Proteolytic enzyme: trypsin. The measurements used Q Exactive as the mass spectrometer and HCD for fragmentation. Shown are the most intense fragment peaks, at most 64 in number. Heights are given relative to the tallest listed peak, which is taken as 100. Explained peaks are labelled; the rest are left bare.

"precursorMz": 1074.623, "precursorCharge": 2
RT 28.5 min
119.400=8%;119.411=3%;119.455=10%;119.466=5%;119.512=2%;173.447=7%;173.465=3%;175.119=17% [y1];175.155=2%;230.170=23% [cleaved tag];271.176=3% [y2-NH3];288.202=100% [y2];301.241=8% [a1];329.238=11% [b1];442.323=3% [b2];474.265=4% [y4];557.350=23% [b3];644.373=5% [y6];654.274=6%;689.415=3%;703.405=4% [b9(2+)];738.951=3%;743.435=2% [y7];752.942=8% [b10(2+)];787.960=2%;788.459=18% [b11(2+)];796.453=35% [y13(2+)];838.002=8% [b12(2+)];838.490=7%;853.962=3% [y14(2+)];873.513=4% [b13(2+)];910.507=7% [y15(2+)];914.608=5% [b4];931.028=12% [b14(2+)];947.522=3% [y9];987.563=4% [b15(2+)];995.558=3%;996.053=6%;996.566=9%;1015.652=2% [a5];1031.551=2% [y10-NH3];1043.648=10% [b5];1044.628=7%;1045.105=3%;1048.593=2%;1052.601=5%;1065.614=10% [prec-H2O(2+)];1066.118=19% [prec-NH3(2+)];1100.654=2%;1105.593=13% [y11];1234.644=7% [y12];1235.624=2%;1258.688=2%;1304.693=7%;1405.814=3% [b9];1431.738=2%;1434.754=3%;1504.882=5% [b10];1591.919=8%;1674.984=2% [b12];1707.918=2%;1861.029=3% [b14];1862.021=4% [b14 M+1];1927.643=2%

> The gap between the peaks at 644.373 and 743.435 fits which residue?
They sit 99.062 apart, and that matches valine (V) (residue mass 99.068).

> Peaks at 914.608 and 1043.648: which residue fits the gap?
The gap is 129.040, which matches glutamate (E), residue mass 129.043.

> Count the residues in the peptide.
A total of 16 residues.

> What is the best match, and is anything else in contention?
(tmt)-VLDK(tmt)EGTGFVAVADLR, firm, 99%